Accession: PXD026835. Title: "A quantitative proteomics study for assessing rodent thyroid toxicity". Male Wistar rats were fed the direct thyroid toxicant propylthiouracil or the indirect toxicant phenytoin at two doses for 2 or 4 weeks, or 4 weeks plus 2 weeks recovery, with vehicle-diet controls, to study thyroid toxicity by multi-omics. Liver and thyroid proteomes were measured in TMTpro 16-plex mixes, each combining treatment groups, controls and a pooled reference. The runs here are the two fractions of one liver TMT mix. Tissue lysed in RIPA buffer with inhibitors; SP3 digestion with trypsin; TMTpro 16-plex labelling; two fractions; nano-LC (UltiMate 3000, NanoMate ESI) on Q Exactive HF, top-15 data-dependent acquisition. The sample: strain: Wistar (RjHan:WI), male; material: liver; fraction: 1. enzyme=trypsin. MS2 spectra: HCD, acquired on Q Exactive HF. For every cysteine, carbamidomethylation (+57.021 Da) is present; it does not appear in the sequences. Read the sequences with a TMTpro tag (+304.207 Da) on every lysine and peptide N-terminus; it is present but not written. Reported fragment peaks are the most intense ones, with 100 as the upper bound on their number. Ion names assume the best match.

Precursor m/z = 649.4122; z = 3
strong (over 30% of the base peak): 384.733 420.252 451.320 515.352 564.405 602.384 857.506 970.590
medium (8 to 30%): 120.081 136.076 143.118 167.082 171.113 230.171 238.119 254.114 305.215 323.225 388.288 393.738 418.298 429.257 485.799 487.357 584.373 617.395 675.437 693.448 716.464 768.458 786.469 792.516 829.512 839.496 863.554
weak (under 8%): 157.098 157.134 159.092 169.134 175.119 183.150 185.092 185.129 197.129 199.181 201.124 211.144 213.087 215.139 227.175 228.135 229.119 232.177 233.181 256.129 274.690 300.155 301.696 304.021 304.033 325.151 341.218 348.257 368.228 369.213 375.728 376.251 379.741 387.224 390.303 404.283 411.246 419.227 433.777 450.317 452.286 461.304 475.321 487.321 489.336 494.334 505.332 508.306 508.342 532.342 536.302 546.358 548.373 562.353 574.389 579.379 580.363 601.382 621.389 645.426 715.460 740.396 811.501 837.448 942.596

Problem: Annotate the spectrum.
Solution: 451.320 -> y1 +K, 564.405 -> y2 +I, 693.448 -> y3 +E, 792.516 -> y4 +V, 863.554 -> y5 +A, 515.352 -> b2 +PL, 602.384 -> b3 +S, 786.469 -> b5 +PS, 857.506 -> b6 +A, 970.590 -> b7 +L, 675.437 -> y3-18, 584.373 -> b3-18, 768.458 -> b5-18, 839.496 -> b6-18, 487.357 -> a2, 574.389 -> a3, 829.512 -> a6, 942.596 -> a7, 143.118 -> int(AV-28), 157.098 -> int(SP-28), 157.134 -> int(AL-28), 167.082 -> int(SP-18), 171.113 -> int(AV), 185.092 -> int(SP), 185.129 -> int(AL), 199.181 -> int(LI-28), 201.124 -> int(LS), 227.175 -> int(LI), 229.119 -> int(VE), 238.119 -> int(PSA-18), 256.129 -> int(PSA), 300.155 -> int(AVE), 369.213 -> int(PSAL), 305.215 -> cleaved tag

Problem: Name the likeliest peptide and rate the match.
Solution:
1) PLSPSALIAVEIK [99%]

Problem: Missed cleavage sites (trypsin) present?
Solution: No.

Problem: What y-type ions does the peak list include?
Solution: y1, y2, y3, y4 and y5.